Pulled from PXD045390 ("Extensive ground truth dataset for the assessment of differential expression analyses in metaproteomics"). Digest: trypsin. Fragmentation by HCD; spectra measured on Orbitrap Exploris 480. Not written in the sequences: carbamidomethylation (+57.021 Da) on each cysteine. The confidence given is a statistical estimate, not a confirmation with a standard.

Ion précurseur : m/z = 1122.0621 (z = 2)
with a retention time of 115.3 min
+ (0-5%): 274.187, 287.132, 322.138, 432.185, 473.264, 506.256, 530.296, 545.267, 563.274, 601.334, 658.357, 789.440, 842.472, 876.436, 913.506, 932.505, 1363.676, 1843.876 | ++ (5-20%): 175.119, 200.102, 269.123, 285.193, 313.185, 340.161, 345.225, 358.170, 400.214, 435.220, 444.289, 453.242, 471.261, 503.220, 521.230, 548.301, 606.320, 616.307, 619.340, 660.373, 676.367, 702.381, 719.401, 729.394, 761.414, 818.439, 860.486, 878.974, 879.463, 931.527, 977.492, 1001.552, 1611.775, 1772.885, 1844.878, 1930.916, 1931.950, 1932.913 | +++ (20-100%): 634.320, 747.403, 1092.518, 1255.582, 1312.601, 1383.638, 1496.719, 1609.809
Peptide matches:
1. AGAISAYLLAGYDTDTSEVAVR (high)
Modifications: none; Molecular formula: C98H155N25O35; Matched intensity: 75%; Bonds covered: 18 of 21; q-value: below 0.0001; Order not shown by the fragments: A1-A3, S17-E18
Fragment annotation:
| m/z | ion |
|---|---|
| 1312.601 | y12 |
| 1383.638 | y13 |
| 1496.719 | y14 |
| 747.403 | b8 |
| 634.320 | b7 |
| 1255.582 | y11 |
| 1092.518 | y10 |
| 1609.809 | y15 |
| 860.486 | b9 |
| 977.492 | y9 |
| 616.307 | b7-H2O |
| 1772.885 | y16 |
| 345.225 | y3 |
| 175.119 | y1 |
| 729.394 | b8-H2O |
| 471.261 | b6 |
| 761.414 | y7 |
| 285.193 | a4 |
| 660.373 | y6 |
| 313.185 | b4 |
| 931.527 | b10 |
| 606.320 | a7 |
| 1930.916 | y18 |
| 453.242 | b6-H2O |
| 400.214 | b5 |
| 200.102 | b3 |
| 444.289 | y4 |
| 435.220 | int. ISAY |
| 842.472 | b9-H2O |
| 876.436 | y8 |
| 274.187 | y2 |
| 322.138 | int. SAY |
| 913.506 | b10-H2O |